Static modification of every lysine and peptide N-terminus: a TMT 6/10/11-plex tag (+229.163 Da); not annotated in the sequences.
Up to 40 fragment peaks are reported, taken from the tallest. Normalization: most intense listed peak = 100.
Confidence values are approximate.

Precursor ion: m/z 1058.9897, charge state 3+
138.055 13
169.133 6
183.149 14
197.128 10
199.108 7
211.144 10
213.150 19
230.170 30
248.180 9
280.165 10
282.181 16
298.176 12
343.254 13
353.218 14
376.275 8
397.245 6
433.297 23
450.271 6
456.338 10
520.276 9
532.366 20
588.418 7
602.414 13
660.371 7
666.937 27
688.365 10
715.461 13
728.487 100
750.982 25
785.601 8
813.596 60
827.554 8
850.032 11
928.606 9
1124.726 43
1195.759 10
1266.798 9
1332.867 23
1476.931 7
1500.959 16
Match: IIKPPPVEPAPTPIAAPVTVPVVGK (near certain)
PTMs: only the fixed ones | Theoretical neutral mass: 3173.9764 Da | Precursor mass error: -9.2 ppm | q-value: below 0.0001 | Source protein: Titin (TTN, A0A5F5PKC5) | Position in protein: 11921-11945 | Protein's organism: Equus caballus | Precursor neutral mass: 3173.947 Da
Assigned peaks:
169.133: int. PV-CO
183.149: int. PI-CO
197.128: int. PV
199.108: int. PT
211.144: int. PI
230.170: tag ion
280.165: int. PVT-H2O
282.181: int. PIA
298.176: int. PVT
343.254: b1
353.218: int. PIAA
376.275: y1
397.245: int. PVTV
433.297: y2
450.271: int. PIAAP
456.338: b2
520.276: int. PPPVE
532.366: y3
602.414: b7++
666.937: b8++
715.461: b9++
728.487: y5
750.982: b10++
785.601: a3
813.596: b3
827.554: y6
850.032: b12++
928.606: y7
1124.726: y9
1195.759: y10
1266.798: y11
1332.867: b8
1476.931: y13
1500.959: b10

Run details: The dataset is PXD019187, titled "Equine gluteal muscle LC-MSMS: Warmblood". The analysed material came from Equus caballus. Proteolytic enzyme: trypsin. Instrument = Q Exactive HF.